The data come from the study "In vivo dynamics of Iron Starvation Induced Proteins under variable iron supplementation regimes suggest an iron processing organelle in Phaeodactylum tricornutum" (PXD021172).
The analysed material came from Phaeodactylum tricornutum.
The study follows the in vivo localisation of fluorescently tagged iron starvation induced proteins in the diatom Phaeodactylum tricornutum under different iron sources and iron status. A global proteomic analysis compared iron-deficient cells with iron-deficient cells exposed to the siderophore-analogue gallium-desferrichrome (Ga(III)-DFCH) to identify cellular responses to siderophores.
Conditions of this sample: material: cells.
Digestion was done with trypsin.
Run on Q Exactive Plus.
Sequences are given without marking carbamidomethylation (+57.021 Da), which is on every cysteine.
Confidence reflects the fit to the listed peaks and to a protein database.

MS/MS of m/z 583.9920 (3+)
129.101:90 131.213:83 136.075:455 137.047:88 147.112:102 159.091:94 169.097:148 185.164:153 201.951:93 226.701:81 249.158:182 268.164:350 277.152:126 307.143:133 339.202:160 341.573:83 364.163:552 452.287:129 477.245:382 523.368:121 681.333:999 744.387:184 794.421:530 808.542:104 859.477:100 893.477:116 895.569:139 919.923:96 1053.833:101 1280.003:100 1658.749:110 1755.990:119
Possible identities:
1. YLEPAVALVLGFIGCK 99%
PTMs: only the fixed ones; Elemental formula: C83H132N18O21S; Error: +0.4 ppm; Cleavages seen: 9 of 15; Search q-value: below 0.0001; Source protein: Uncharacterized protein (PTTT1_LOCUS14024, A0A8J9T2F4); Location: 32-47; Precursor neutral mass: 1748.954 Da; Stretches of unproven order: Y1-L2, E3-A7, G11-F12
Fragment ions: y1 147.112; y2 307.143; y3 364.163; y4 477.245; y6 681.333; y7 794.421; y8 893.477; b2 277.152; b7 744.387; y1-H2O 129.101; a2 249.158; int. PA 169.097; int. PAV 268.164; int. PAVA 339.202; imm Y 136.075